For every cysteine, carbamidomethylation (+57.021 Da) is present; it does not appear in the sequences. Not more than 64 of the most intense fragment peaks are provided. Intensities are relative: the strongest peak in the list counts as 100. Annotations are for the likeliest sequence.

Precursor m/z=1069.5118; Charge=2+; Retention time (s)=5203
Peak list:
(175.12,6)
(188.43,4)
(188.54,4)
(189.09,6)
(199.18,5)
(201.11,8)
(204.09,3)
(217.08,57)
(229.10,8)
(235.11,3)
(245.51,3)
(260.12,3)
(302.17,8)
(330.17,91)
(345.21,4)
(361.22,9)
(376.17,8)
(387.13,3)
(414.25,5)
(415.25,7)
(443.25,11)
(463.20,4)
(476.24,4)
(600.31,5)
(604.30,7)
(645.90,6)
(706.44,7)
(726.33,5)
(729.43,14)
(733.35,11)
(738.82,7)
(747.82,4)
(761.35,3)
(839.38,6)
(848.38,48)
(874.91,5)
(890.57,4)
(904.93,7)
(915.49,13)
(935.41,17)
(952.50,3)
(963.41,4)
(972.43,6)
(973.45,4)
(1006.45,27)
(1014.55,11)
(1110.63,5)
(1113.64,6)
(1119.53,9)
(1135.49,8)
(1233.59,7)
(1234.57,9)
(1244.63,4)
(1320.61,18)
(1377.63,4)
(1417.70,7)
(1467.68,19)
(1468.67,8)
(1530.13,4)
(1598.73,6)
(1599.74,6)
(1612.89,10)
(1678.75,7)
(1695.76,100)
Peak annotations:
  175.12 y1
  361.22 y3
  476.24 y4
  604.30 y5
  733.35 y6
  848.38 y7
  935.41 y8
  1006.45 y9
  1119.53 y10
  1233.59 y11
  1320.61 y12
  1467.68 y13
  1598.73 y14
  1695.76 y15
  904.93 y16++
  217.08 b2
  330.17 b3
  443.25 b4
  1678.75 y15-NH3
  839.38 y15-H2O++
  189.09 a2
  302.17 a3
  415.25 a4
  201.11 internal-PM-CO
  229.10 internal-PM
  376.17 internal-PMF
  463.20 internal-PMFS
  1599.74 y14 isotope
Match: SEIIPMFSNLASDEQDSVR, probability 0.99
Formula: C90H144N24O34S; Explained intensity: 72%; Taxon: Mus musculus; Observed mass: 2137.009 Da; Residues the ladder does not order: S1-E2, S17-V18

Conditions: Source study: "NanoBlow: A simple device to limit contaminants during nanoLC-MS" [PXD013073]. The origin of the sample is Mus musculus. The study tests a simple gas-curtain device (NanoBlow) that keeps contaminant ions out of the mass spectrometer inlet during nanoLC-MS. A mouse brain tryptic digest was injected repeatedly at two peptide loads to follow contaminant build-up and peptide identifications over many injections. The sample: material: brain tryptic digest; dose: 100 ng peptide injected. Proteolysis: trypsin. MS/MS on Q Exactive, fragmentation by HCD.